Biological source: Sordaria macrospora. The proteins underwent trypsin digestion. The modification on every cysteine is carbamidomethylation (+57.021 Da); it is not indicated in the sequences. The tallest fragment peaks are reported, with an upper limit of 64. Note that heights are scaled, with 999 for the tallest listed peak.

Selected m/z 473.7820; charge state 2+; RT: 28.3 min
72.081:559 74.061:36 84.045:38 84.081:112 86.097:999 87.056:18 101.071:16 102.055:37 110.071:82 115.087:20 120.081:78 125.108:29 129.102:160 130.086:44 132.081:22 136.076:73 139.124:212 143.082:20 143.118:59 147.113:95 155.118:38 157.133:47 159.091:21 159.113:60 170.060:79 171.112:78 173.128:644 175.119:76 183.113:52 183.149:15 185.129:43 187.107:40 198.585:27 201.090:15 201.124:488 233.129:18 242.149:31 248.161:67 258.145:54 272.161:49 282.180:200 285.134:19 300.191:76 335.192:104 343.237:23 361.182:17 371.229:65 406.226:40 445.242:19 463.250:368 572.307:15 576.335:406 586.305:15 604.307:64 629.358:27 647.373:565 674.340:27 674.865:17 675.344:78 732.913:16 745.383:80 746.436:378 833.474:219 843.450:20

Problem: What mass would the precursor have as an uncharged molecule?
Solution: That works out to 945.549 Da: (m/z − 1.00728) × 2.

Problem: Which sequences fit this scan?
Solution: LSVAIGASTK
How sure: 0.99

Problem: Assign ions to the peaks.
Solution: 147.113 = y_1; 248.161 = y_2; 335.192 = y_3; 406.226 = y_4; 463.250 = y_5; 576.335 = y_6; 647.373 = y_7; 746.436 = y_8; 833.474 = y_9; 201.124 = b_2; 300.191 = b_3; 371.229 = b_4; 129.102 = y_1-H2O; 130.086 = y_1-NH3; 445.242 = y_5-H2O; 629.358 = y_7-H2O; 183.113 = b_2-H2O; 282.180 = b_3-H2O; 173.128 = a_2; 343.237 = a_4; 143.118 = int VA-CO; 157.133 = int AI-CO; 159.113 = int SV-CO; 171.112 = int VA; 185.129 = int AI; 187.107 = int SV; 242.149 = int AIG; 258.145 = int SVA; 72.081 = V immonium; 74.061 = T immonium; 84.081 = K-NH3 immonium; 86.097 = L/I immonium